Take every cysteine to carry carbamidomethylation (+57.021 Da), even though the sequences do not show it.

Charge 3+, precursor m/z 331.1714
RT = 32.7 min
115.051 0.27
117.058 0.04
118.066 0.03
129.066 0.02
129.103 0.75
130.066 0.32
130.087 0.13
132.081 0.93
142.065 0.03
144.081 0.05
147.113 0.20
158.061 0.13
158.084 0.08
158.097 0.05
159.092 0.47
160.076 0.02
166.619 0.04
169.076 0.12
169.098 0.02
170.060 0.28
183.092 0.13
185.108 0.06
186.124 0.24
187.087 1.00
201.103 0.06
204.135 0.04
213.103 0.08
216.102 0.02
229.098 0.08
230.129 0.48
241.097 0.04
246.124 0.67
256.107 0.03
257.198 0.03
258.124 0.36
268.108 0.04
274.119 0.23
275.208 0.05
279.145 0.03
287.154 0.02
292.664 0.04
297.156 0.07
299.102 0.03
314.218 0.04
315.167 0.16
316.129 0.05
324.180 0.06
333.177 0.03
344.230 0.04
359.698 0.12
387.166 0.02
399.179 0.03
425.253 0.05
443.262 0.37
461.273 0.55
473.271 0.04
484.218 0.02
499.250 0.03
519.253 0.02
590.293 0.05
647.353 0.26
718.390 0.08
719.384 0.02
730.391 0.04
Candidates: {"SWAWEGKK": "secure, 99%"}
Share of listed intensity explained: 44% | Bonds covered: 6 of 7 | Source protein: Gamma-aminobutyric acid receptor subunit alpha-3 (GABRA3, P34903) | Taxon: Homo sapiens | Observed mass: 990.492 Da | Order taken from the database: S1-W2
What each peak is:
129.103  y(1)-H2O
130.087  y(1)-NH3
147.113  y(1)
159.092  imm. W
166.619  y(3)²⁺
246.124  a(2)
256.107  b(2)-H2O
257.198  y(2)-H2O
274.119  b(2)
275.208  y(2)
297.156  internal-EGK-H2O
314.218  y(3)-H2O
315.167  internal-EGK
324.180  y(5)²⁺
359.698  y(6)²⁺
387.166  internal-AWE
443.262  y(4)-H2O
461.273  y(4)
647.353  y(5)
718.390  y(6)

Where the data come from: The biological source of the sample is Homo sapiens. Proteins were subjected to digestion with trypsin. Tandem mass spectra were obtained by HCD.